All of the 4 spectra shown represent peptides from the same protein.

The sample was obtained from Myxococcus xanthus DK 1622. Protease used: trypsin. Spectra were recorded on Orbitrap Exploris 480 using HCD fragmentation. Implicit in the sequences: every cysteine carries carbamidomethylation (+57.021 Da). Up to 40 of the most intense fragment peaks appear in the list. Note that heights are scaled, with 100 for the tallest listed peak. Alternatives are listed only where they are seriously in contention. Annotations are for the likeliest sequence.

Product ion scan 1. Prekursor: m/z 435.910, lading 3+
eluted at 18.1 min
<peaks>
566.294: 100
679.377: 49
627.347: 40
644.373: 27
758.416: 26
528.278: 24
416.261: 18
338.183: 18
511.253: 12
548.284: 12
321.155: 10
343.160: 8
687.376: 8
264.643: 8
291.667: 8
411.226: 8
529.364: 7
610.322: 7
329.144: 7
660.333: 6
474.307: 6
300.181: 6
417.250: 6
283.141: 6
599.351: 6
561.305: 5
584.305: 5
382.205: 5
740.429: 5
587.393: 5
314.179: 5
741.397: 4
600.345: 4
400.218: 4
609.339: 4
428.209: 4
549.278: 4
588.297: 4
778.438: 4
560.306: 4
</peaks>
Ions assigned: 338.183 [y2 +YR], 566.294 [y4 +EV], 679.377 [y5 +L], 400.218 [b4], 528.278 [b5 +Q], 264.643 [b5++], 627.347 [b6 +V], 314.179 [b6++], 740.429 [b7 +L], 321.155 [y2-NH3], 548.284 [y4-H2O], 382.205 [b4-H2O], 511.253 [b5-NH3], 609.339 [b6-H2O], 610.322 [b6-NH3], 599.351 [a6], 329.144 [int AEQ]
Best candidate: AKAEQVLEVYR
Certainty: 0.99
Likely co-fragmented peptide: LNDILQR (2+, m/z 436.25): 343.160 [b3], 416.261 [y3], 644.373 [y5], 758.416 [y6]

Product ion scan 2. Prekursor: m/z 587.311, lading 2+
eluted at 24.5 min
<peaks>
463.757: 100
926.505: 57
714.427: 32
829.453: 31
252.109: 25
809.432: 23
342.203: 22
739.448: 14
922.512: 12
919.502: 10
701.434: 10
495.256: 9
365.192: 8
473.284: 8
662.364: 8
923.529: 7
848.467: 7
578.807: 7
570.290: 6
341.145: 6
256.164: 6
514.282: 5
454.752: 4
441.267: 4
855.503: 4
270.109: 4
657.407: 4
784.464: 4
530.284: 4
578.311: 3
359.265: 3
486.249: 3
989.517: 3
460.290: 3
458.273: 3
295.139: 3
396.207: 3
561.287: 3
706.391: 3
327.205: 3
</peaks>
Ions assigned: 458.273 [y4], 662.364 [y6 +GF], 809.432 [y7 +F], 922.512 [y8 +I], 530.284 [y9++ +H], 252.109 [b2 +NH], 365.192 [b3 +I], 578.311 [precursor-H2O++], 578.807 [precursor-NH3++]
Best candidate: NHIFGFPSVR
Certainty: 0.99

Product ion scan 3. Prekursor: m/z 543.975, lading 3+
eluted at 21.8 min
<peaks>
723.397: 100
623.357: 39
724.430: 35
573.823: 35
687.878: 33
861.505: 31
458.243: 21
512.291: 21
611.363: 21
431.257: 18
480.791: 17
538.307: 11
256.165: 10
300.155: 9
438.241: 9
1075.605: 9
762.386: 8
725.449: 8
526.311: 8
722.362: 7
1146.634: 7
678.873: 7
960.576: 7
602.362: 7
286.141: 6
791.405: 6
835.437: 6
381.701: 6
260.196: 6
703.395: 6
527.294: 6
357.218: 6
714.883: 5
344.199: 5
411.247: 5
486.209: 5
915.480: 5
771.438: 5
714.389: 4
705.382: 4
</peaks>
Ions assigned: 411.247 [y3 +HVR], 512.291 [y4 +T], 611.363 [y5 +V], 861.505 [y7 +HL], 431.257 [y7++], 960.576 [y8 +V], 480.791 [y8++], 1075.605 [y9 +D], 538.307 [y9++], 1146.634 [y10 +A], 573.823 [y10++], 623.357 [y11++ +V], 687.878 [y12++ +E], 723.397 [y13++ +A], 256.165 [b3 +ALA], 678.873 [b13++], 714.389 [y13-H2O++], 714.883 [y13-NH3++], 286.141 [int VAD], 300.155 [int AEV]
Best candidate: ALAEVADVHLVTHVR
Certainty: 0.99

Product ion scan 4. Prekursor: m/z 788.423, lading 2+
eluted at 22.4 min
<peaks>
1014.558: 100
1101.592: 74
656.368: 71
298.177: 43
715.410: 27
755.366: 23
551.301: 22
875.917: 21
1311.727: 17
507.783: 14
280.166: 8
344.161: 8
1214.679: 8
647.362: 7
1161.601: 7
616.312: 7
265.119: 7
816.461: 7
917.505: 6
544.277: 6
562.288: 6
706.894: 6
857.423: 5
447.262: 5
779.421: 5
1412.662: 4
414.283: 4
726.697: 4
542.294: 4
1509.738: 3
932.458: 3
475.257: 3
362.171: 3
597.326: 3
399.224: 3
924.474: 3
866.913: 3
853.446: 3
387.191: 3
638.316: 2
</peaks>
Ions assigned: 715.410 [y7], 816.461 [y8 +T], 917.505 [y9 +T], 1014.558 [y10 +P], 507.783 [y10++], 1101.592 [y11 +S], 551.301 [y11++], 1214.679 [y12 +I], 1311.727 [y13 +P], 656.368 [y13++], 706.894 [y14++ +T], 265.119 [b2 +YT], 362.171 [b3 +P], 475.257 [b4 +I], 562.288 [b5 +S], 542.294 [y11-H2O++], 647.362 [y13-H2O++], 344.161 [b3-H2O], 544.277 [b5-H2O], 447.262 [a4], 779.421 [precursor-H2O++], 280.166 [int PIS-H2O], 298.177 [int PIS], 387.191 [int SPTT], 399.224 [int TPIS], 597.326 [int PISPTT]
Best candidate: YTPISPTTPSTLAAR
Certainty: 0.99
Likely co-fragmented peptide: GMKGELPGSPPDFEASKFTQDK (3+, m/z 789.38): 616.312 [b6], 638.316 [y5], 853.446 [y7], 857.423 [b9], 924.474 [y8], 1412.662 [y12]

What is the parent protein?
Glycosyl transferase, group 1 (MXAN_7441, Q1CVM7).

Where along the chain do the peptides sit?
ALAEVADVHLVTHVR (81-95), YTPISPTTPSTLAAR (175-189), NHIFGFPSVR (366-375), AKAEQVLEVYR (457-467).

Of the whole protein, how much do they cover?
covered=51; length=484 residues; coverage=11%